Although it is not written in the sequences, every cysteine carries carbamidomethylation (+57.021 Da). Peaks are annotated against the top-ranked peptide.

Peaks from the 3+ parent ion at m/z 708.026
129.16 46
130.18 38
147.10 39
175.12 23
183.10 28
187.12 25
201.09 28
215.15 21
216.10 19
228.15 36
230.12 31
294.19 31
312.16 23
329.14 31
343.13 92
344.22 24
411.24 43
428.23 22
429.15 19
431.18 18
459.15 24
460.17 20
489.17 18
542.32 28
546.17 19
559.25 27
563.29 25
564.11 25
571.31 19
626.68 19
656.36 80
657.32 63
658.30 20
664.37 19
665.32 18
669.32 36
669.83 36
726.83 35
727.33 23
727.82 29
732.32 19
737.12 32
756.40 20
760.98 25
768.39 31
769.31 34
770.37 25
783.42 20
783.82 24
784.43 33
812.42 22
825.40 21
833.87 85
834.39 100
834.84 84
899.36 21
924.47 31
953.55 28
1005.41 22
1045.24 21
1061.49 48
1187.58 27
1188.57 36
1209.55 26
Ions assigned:
mz,ion
147.10,y1
294.19,y2
542.32,y4
768.39,y6
924.47,y7
669.32,y10++
727.33,y11++
783.82,y12++
834.39,y13++
1005.41,y16++
228.15,b2
343.13,b3
129.16,y1-H2O
428.23,a4
1061.49,y8 or b9
First choice: LNDITLDEFHRPETFFK (99%)
Mods: none
Formula: C98H144N24O29
Theoretical neutral mass: 2121.0531 Da
Bond coverage: 12 of 16
Species: Trichodesmium erythraeum
Order not fixed by the main ion series: E8-H10, P12-E13, T14-F15

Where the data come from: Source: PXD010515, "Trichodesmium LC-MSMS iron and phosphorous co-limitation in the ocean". The sample material stems from Trichodesmium erythraeum IMS101. Recorded for this sample: strain: IMS101. Protein digestion was performed with trypsin. The mass spectrometer used for acquisition was Orbitrap Fusion. Fragment masses are of low resolution, good to about 0.5 m/z.